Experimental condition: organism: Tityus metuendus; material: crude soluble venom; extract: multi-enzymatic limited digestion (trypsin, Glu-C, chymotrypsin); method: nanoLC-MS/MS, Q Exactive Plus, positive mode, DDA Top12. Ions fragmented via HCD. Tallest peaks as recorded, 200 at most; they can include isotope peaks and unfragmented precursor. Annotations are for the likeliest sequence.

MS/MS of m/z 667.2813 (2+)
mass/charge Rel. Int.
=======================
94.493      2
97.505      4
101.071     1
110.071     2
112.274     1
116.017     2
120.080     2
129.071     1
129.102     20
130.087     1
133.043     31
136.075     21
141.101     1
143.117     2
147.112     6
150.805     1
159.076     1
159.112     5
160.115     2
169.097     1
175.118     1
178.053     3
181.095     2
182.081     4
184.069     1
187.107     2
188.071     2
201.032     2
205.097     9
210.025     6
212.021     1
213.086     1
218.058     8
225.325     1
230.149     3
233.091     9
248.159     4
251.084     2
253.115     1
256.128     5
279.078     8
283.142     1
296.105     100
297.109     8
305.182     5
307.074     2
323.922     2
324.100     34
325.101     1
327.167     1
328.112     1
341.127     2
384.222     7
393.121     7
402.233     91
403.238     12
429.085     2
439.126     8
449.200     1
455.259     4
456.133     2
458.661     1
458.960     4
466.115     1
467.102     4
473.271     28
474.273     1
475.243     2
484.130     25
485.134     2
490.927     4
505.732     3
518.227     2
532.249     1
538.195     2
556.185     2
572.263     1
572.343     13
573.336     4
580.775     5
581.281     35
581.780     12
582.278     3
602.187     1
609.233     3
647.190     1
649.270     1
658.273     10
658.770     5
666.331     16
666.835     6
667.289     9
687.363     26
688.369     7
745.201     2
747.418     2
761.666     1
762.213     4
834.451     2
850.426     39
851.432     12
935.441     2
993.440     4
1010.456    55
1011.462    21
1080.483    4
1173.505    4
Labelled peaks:
ion	m/z
y1 +K	147.112
y2 +T	248.159
y3 +G	305.182
y4 +P	402.233
y5 +A	473.271
y6 +V	572.343
y7 +D	687.363
y8 +Y	850.426
b2 +NC	218.058
b4 +YC	484.130
b5 +Y	647.190
b6 +D	762.213
y1-H2O	129.102
y1-NH3	130.087
y2-H2O	230.149
y4-H2O	384.222
y5-H2O	455.259
b2-NH3	201.032
b4-H2O	466.115
b4-NH3	467.102
b6-NH3	745.201
a4	456.133
p-H2O 2+	658.273
int. AP-CO	141.101
int. GT	159.076
int. AP	169.097
int. PGT	256.128
int. APGT	327.167
int. YDVA	449.200
immonium Y	136.075
y4 13C	403.238
y5 13C	474.273
b4 13C	485.134
p-H2O 2+ 13C	658.770
y7 13C	688.369
y8 13C	851.432
Peptide: NCYCYDVAPGTK (0.99)
Modified residues: none; Molecular formula: C57H84N14O19S2; Calculated mass: 1332.5479 Da; Precursor error: +0.1 ppm; Share of listed intensity explained: 44%; Measured neutral mass: 1332.548 Da; Residues whose order the peaks leave open: N1-C2, Y3-C4